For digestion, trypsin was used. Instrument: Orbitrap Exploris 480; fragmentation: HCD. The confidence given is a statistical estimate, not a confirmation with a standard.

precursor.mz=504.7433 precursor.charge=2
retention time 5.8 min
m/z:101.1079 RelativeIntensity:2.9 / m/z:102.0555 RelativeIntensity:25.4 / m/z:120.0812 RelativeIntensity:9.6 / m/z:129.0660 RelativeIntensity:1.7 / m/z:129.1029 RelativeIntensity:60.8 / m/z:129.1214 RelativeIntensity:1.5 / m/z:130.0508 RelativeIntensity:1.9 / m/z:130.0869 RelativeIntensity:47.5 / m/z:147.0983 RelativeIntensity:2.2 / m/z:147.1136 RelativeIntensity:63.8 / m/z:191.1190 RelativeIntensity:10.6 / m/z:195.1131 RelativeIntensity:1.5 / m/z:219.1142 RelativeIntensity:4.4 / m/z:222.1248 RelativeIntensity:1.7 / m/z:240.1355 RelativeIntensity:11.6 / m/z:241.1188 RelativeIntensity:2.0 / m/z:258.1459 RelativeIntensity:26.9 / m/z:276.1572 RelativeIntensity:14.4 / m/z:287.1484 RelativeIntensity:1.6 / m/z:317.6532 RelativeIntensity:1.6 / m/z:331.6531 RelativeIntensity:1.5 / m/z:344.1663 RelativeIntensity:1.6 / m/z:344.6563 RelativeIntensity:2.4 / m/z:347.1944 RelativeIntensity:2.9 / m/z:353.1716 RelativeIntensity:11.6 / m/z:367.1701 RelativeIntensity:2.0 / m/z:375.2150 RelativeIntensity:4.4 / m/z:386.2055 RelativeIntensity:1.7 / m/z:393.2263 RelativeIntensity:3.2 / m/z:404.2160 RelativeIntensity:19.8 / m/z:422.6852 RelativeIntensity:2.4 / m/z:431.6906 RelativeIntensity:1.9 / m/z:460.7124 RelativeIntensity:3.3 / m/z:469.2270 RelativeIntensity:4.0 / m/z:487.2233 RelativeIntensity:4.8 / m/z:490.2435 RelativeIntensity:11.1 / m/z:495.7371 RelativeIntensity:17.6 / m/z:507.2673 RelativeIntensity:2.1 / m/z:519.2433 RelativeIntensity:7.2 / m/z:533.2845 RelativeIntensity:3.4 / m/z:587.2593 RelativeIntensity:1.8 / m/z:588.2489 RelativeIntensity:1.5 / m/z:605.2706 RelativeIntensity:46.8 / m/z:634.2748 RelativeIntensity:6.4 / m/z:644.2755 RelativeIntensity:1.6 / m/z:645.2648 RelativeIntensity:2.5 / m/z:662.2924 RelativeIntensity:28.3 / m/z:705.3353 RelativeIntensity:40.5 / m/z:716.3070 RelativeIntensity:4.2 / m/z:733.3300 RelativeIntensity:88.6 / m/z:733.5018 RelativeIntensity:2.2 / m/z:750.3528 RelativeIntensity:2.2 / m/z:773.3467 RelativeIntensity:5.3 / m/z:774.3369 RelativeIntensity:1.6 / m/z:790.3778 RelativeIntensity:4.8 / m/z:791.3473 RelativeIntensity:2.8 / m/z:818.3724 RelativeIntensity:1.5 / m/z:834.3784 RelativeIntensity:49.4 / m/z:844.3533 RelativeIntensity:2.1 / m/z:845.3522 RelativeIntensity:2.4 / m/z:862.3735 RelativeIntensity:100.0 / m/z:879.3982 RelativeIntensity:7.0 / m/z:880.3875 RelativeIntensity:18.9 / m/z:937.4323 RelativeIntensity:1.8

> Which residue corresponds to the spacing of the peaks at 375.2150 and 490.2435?
A difference of 115.0285 is observed; it matches aspartate (D), residue mass 115.0269.

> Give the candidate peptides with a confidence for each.
AFRDDGAEK (prob. 0.99)

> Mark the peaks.
101.1079 imm K, 102.0555 imm E, 120.0812 imm F, 129.0660 int(GA), 129.1029 y1-H2O, 130.0869 y1-NH3, 147.1136 y1, 191.1190 a2, 219.1142 b2, 258.1459 y2-H2O, 276.1572 y2, 331.6531 b6^2+, 347.1944 y3, 367.1701 b7^2+, 375.2150 b3, 386.2055 y4-H2O, 404.2160 y4, 422.6852 b8-H2O^2+, 431.6906 b8^2+, 460.7124 y8-NH3^2+, 469.2270 y8^2+, 490.2435 b4, 495.7371 precursor-H2O^2+, 519.2433 y5, 587.2593 b5-H2O, 588.2489 b5-NH3, 605.2706 b5, 634.2748 y6, 645.2648 b6-NH3, 662.2924 b6, 705.3353 a7, 716.3070 b7-NH3, 733.3300 b7, 773.3467 y7-NH3, 790.3778 y7, 834.3784 a8, 845.3522 b8-NH3, 862.3735 b8

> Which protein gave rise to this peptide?
Acetylglutamate kinase (argB, A0A8S0XVE9), residues 2 to 10.

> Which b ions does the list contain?
b2, b3, b4, b5, b6, b7 and b8.

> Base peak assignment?
m/z 862.3735 is identified as b8, representing the first 8 residues (AFRDDGAE), charge 1+.